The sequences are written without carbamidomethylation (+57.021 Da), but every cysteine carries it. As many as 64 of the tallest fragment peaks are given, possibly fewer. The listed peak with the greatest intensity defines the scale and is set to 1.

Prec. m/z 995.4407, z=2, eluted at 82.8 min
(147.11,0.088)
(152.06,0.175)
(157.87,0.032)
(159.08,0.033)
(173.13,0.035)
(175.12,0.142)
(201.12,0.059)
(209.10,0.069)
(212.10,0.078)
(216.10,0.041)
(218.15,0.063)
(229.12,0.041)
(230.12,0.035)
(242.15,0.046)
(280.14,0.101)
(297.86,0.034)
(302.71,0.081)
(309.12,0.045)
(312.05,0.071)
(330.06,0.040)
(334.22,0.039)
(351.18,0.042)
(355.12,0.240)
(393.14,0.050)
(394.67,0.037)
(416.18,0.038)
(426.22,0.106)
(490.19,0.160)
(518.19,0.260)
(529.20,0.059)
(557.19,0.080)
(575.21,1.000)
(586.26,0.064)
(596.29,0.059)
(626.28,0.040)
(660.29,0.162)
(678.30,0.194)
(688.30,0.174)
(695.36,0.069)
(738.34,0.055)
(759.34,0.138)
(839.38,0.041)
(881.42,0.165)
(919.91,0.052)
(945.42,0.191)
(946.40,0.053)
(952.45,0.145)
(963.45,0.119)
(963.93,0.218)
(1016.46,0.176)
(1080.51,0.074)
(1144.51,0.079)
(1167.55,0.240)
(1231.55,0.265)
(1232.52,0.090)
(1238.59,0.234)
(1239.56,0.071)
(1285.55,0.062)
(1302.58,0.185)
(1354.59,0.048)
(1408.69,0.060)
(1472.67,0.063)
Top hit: (pyro)-QAGDYGLASQAGEVSM(ox)GGHR (confident)
PTMs: cyclisation to pyroglutamate on the N-terminus and oxidation on M16
Elemental formula: C81H124N26O31S
Theoretical neutral mass: 1988.8647 Da
Bond coverage: 11 of 19
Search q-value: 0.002
Source protein: Calponin-like protein clik-2 (clik-2, Q09936)
Measured neutral mass: 1988.867 Da
Residues whose order the peaks leave open: Q1-D4, G12-V14, S15-M16, G17-H19
Peak annotations: 575.21 b6, 1231.55 y12, 518.19 b5, 355.12 b4, 1167.55 y12-CH4SO, 1238.59 y13-CH4SO, 945.42 y9, 1302.58 y13, 1016.46 y10, 688.30 b7, 881.42 y9-CH4SO, 660.29 y6, 490.19 a5, 952.45 y10-CH4SO, 175.12 y1, 759.34 b8, 426.22 y4, 557.19 b6-H2O, 1144.51 y11, 212.10 a3, 695.36 y7-CH4SO, 1472.67 y15, 1285.55 y13-NH3, 1408.69 y15-CH4SO, 596.29 y6-CH4SO, 201.12 EV-CO internal, 393.14 GDYG internal, 242.15 GLA internal, 216.10 SQ internal, 229.12 EV internal, 159.08 AS internal

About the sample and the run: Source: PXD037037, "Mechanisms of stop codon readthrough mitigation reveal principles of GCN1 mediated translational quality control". Species in the dataset: Caenorhabditis elegans and Homo sapiens. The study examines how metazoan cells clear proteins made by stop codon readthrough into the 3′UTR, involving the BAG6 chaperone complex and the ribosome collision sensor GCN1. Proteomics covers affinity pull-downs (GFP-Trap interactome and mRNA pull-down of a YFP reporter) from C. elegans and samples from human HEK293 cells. Enzymatic digestion was performed using trypsin. Which instrument and fragmentation? Q Exactive HF and HCD.